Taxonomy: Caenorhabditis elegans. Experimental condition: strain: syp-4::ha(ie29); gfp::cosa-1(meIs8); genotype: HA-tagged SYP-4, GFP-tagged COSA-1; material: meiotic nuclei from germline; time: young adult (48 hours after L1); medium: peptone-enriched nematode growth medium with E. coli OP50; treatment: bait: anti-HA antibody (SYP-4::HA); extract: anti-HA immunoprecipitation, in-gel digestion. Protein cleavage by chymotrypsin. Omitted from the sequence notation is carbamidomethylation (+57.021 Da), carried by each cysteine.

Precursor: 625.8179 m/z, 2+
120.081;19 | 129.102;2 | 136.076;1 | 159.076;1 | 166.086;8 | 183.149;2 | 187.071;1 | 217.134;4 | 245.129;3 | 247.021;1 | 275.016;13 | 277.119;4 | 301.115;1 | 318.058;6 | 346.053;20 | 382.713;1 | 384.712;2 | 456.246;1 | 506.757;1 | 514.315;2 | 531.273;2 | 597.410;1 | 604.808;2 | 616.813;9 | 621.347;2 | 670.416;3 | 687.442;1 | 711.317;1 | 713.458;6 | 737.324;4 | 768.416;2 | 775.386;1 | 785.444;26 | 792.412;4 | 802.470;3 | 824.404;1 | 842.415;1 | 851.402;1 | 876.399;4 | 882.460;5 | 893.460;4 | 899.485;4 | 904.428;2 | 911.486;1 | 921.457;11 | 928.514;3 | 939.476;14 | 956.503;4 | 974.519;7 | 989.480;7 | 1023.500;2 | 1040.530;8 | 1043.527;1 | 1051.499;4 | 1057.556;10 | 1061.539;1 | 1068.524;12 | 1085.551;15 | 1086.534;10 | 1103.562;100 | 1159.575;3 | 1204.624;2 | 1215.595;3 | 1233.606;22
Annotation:
y1+ +F: 166.086
y6+: 737.324
y9+ +PIR: 1103.562
b2+ +FP: 245.129
b4+ +IR: 514.315
b5+ +R: 670.416
b6+ +D: 785.444
b7+ +N: 899.485
b8+ +G: 956.503
b9+ +E: 1085.551
y2-H2O+: 277.119
y7-NH3+: 876.399
y8-NH3+: 989.480
y9-NH3+: 1086.534
b6-NH3+: 768.416
b6-NH3++: 384.712
b7-NH3+: 882.460
b8-NH3+: 939.476
b9-NH3+: 1068.524
a2+: 217.134
a8+: 928.514
a9+: 1057.556
precursor-H2O++: 616.813
int. GE-CO: 159.076
int. GE: 187.071
int. NGE: 301.115
imm F: 120.081
Suggested sequence: FPIRRDNGEF
Conf.: 99%
Chemical formula: C56H83N17O16 | Mass error: +0.7 ppm | From protein: Glutamate dehydrogenase (gdh-1, Q23621) | Residues: 98-107 | Organism: Caenorhabditis elegans | Precursor neutral mass: 1249.621 Da | Residues the ladder does not order: I3-R4